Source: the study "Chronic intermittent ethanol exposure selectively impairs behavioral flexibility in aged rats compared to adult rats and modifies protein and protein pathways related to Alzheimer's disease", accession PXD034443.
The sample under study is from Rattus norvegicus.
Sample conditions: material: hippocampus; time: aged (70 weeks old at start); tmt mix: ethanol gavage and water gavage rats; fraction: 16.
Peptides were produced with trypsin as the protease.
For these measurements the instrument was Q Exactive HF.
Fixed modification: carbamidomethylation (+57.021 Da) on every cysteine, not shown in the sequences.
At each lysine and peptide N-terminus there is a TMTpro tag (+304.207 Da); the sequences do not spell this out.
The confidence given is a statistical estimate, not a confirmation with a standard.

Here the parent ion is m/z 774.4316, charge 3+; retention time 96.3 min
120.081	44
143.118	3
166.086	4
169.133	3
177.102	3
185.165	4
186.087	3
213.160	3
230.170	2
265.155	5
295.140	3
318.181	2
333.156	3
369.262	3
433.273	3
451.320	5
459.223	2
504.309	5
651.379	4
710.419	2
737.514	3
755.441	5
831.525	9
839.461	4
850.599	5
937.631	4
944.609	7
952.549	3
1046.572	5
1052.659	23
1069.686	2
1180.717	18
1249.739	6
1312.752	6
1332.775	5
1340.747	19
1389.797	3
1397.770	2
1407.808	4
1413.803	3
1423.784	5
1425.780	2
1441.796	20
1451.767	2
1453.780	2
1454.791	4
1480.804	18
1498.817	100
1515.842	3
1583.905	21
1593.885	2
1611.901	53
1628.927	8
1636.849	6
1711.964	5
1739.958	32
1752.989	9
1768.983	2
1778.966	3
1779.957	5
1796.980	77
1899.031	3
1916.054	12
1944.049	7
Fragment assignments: 1498.82 [b8], 1796.98 [b11], 1611.90 [b9], 120.08 [imm(F)], 1739.96 [b10], 1052.66 [b4], 1583.91 [a9], 1441.80 [b7], 1340.75 [b6], 1480.80 [b8-H2O], 1180.72 [b5], 1916.05 [a12], 1944.05 [b12], 1312.75 [a6], 265.16 [y2], 1779.96 [b11-NH3], 850.60 [b2], 1423.78 [b7-H2O], 1711.96 [a10], 185.17 [internal LV-CO], 166.09 [y1], 937.63 [b3], 186.09 [internal QG], 1413.80 [a7], 1778.97 [b11-H2O], 369.26 [b1^2+], 333.16 [internal QGF], 737.51 [b1], 213.16 [internal LV], 1593.89 [b9-H2O], 1768.98 [a11], 318.18 [internal GFL]
Top candidate: KLSDQCTGLQGFLVF
Match probability: 99%
Modifications: only the fixed ones; Theoretical neutral mass: 2320.2746 Da; Precursor mass error: -0.7 ppm; Share of listed intensity explained: 80%; Protein: Tubulin alpha-4A chain (Tuba4a, Q5XIF6); Position in protein: 124-138; Measured neutral mass: 2320.273 Da; Specificity: one end was not made by the enzyme; Order not shown by the fragments: none